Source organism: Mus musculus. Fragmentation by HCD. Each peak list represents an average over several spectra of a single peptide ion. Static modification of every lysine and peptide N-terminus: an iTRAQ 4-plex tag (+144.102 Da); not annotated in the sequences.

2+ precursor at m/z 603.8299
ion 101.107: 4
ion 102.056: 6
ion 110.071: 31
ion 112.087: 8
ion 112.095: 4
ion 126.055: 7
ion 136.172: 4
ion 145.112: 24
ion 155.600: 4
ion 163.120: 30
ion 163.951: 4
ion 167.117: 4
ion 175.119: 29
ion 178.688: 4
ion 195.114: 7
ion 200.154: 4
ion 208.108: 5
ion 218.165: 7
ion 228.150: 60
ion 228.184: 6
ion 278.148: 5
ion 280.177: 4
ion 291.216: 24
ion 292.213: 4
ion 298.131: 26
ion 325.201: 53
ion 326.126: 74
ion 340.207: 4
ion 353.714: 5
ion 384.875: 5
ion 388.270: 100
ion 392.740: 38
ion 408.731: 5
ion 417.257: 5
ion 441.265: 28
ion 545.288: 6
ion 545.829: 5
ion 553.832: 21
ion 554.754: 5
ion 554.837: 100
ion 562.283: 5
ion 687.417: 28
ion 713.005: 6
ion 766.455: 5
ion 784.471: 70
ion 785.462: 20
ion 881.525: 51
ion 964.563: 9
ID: T[+79.9663]PPWLPK, probability 99%
Mods: phosphorylation on T1; Explained intensity: 65%; Bond coverage: 5 of 6
What each peak is: {"388.27": "y2+", "554.84": "prec-H3PO4++", "326.13": "b1+", "784.47": "y5+", "325.20": "b2-H3PO4+", "881.53": "y6+", "392.74": "y5++", "687.42": "y4+", "441.27": "y6++", "298.13": "a1+", "291.22": "y1+", "785.46": "y5+ isotope", "195.11": "PP internal", "167.12": "PP-CO internal"}